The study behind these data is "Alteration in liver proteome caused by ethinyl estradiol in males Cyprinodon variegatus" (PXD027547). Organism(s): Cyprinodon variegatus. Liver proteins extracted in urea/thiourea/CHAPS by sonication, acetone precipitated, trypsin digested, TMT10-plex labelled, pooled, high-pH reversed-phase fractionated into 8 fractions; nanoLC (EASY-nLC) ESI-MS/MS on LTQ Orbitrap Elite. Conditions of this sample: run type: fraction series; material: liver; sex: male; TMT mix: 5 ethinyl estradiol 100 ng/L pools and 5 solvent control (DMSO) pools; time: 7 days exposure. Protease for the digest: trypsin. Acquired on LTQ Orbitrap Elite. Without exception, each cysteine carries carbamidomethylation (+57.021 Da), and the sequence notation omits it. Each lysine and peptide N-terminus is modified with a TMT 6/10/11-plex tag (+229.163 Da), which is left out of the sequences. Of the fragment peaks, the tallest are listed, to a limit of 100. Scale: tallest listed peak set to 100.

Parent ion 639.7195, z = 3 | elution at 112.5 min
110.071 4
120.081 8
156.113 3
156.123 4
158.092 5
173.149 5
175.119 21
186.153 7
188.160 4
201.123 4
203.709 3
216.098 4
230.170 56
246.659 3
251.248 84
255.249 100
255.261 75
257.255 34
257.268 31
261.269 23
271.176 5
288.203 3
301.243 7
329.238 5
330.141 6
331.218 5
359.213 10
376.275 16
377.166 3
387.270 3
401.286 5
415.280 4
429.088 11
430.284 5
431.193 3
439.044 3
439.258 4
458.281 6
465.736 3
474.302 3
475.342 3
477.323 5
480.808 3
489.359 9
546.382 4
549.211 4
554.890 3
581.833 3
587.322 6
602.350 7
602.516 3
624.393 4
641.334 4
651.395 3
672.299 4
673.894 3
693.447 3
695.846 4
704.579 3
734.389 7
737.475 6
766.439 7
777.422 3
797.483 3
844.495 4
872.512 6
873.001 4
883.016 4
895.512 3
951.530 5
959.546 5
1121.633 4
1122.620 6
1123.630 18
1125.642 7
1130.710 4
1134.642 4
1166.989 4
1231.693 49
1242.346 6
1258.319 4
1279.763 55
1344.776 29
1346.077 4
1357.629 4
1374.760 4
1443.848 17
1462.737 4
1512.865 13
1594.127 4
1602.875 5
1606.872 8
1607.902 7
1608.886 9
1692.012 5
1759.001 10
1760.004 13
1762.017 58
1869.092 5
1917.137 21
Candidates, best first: {"ELKESGELVSVLR": 0.99}
Modified residues: only the fixed ones
Formula: C79[13C]8H151N19[15N]2O26
Mass error: +1.0 ppm
Bond coverage: 10 of 12
Order not shown by the fragments: L2-K3, G6-E7
Peak assignments:
158.092,y1-NH3
175.119,y1
230.170,intact tag
271.176,y2-NH3
288.203,y2
331.218,a1
359.213,b1
387.270,y3
415.280,b3++
474.302,y4
797.483,y7-H2O
872.512,y8
959.546,y9
1231.693,b7
1344.776,b8
1443.848,b9
1512.865,b10-H2O
1917.137,precursor